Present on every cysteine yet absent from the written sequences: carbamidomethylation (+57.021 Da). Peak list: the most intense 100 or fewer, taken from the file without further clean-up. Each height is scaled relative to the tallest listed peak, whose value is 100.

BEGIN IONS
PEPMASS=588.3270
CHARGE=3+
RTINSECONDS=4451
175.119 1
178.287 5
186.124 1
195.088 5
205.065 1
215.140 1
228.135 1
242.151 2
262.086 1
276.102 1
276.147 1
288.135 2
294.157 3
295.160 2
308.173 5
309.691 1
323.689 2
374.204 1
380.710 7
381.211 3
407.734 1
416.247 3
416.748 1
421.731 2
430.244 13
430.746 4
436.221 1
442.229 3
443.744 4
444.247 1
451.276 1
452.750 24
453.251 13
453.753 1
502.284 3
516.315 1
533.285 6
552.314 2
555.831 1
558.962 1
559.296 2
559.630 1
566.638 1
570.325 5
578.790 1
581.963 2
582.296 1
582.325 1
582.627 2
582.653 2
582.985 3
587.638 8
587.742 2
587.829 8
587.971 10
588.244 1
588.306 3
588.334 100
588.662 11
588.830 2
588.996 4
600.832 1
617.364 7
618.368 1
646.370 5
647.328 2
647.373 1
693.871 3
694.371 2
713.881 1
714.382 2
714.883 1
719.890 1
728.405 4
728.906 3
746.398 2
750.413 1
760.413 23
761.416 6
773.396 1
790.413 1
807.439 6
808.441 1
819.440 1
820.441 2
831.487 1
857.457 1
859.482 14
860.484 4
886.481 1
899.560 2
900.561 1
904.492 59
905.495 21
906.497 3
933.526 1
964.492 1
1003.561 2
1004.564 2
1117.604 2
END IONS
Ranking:
  GHIPGALNVPW[Trp->Kynurenin]TELVR	0.90
Mods: oxidation to kynurenine on W11; Formula: C80H127N23O22; Matched intensity: 55%; Backbone bonds with an ion: 10 of 15; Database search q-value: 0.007; From protein: 3-mercaptopyruvate sulfurtransferase (sseA, P58388)
Ion assignments: y1 175.119, b2 195.088, LN internal 228.135, GAL internal 242.151, PW[Trp->Kynurenin] internal 288.135, b3 308.173, b7++ 323.689, b8++ 380.710, b8++ isotope 381.211, b9-NH3++ 421.731, b9++ 430.244, b9++ isotope 430.746, y7-H2O++ 443.744, y7-H2O++ isotope 444.247, y7++ 452.750, PGALN internal 453.251, y8++ 502.284, y4 516.315, b6 533.285, PGALNV internal 552.314, prec-H2O+++ 582.325, prec-NH3+++ 582.653, prec-NH3+++ isotope 582.985, y5 617.364, y5 isotope 618.368, b7 646.370, b7 isotope 647.373, y13-NH3++ 719.890, y13++ 728.405, y13++ isotope 728.906, b8 760.413, b8 isotope 761.416, y6-NH3 790.413, y6 807.439, y6 isotope 808.441, a9 831.487, b9 859.482, b9 isotope 860.484, y7-H2O 886.481, y7 904.492, y7 isotope 905.495, y7 2nd isotope 906.497, y8 1003.561, y8 isotope 1004.564, y9 1117.604

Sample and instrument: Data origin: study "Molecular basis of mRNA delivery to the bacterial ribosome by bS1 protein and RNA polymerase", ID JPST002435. This sample is of Escherichia coli origin. The sample: fraction: peptide SEC fraction 10. Digested with trypsin. Fragmentation was carried out by HCD, with Orbitrap Fusion Lumos as the instrument.